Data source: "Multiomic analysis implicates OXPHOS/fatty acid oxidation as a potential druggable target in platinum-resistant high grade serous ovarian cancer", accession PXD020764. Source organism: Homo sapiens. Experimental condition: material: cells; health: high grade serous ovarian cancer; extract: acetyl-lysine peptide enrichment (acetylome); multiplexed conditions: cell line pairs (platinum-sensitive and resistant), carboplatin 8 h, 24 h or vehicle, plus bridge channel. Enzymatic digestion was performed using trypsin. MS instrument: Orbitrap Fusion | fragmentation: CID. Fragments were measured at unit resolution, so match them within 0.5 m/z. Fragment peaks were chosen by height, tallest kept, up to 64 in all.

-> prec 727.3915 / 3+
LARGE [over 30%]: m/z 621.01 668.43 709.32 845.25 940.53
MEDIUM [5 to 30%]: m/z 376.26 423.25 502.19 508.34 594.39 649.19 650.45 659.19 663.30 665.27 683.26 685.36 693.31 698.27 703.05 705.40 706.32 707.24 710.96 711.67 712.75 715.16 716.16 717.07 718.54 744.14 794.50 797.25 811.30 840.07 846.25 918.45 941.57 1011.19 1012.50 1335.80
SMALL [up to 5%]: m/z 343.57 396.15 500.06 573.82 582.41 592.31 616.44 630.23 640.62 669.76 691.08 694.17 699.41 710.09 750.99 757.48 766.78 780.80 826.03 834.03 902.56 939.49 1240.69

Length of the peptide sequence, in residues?
It contains 16 residues.

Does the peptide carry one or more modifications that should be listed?
Yes: a TMT 6/10/11-plex tag on the N-terminus and acetylation on K9.

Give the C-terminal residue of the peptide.
It is arginine (R).

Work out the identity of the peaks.
502.19 [y4], 649.19 [y5], 845.25 [y7], 508.34 [y8^2], 1240.69 [y10], 621.01 [y10^2], 685.36 [y11^2], 698.27 [b4], 811.30 [b5], 940.53 [b6], 668.43 [b9^2], 840.07 [b12^2], 659.19 [b9-H2O^2], 846.25 [y7 isotope], 941.57 [b6 isotope]

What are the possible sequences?
[+229.1629]-SSFFIEPQK[+42.0106]PVFPETR (prob. 99%)

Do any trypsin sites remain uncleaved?
Missed cleavages: none.

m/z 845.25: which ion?
Identity of m/z 845.25: y7 - the last 7 residues (PVFPETR), charge 1+.

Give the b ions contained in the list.
b4, b5, b6, b9 and b12.

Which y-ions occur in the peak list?
y4, y5, y7, y8, y10 and y11.